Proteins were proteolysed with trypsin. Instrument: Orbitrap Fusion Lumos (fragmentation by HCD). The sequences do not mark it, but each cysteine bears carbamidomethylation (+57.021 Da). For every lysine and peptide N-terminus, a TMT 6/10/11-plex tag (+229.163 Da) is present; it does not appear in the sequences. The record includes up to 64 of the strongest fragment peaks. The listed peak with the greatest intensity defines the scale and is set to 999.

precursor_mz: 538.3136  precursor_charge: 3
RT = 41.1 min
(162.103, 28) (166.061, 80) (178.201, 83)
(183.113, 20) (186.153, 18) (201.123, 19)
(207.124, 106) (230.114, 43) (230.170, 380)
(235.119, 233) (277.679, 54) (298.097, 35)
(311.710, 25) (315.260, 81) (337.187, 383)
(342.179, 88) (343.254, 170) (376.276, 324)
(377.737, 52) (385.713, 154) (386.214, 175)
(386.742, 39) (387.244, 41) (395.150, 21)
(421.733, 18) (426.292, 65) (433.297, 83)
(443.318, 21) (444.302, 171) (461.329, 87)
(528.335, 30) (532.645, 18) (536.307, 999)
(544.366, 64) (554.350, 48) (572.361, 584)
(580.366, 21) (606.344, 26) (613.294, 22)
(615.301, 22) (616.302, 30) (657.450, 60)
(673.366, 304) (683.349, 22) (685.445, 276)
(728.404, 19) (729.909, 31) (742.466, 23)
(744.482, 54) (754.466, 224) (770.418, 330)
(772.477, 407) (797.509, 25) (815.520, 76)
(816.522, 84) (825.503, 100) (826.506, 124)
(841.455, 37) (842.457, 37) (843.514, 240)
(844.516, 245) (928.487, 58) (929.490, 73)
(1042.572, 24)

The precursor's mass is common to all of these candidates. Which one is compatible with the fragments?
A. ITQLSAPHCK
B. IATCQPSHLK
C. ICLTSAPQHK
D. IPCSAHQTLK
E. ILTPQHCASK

Best fit: A
In terms of matched b and y ions, the counts are 14 for A, 2 for B, 2 for C, 2 for D and 2 for E.

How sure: 99%
Fragment ions:
| m/z | ion |
|---|---|
| 536.307 | y2 |
| 572.361 | b3 |
| 772.477 | b5 |
| 337.187 | y3 2+ |
| 230.170 | tag ion |
| 770.418 | y4 |
| 376.276 | y1 |
| 673.366 | y3 |
| 685.445 | b4 |
| 844.516 | b6 isotope |
| 843.514 | b6 |
| 235.119 | internal PH |
| 754.466 | b5-H2O |
| 444.302 | b2 |
| 343.254 | b1 |
| 385.713 | y4 2+ |
| 207.124 | internal PH-CO |
| 825.503 | b6-H2O |
| 315.260 | a1 |
| 815.520 | a6 |
| 426.292 | b2-H2O |
| 544.366 | a3 |
| 657.450 | a4 |
| 928.487 | y6 |
| 744.482 | a5 |
| 554.350 | b3-H2O |
| 230.114 | internal TQ |
| 842.457 | y5 isotope |
| 841.455 | y5 |
| 298.097 | internal HC |
| 395.150 | internal PHC |
| 183.113 | internal LS-H2O |
| 201.123 | internal LS |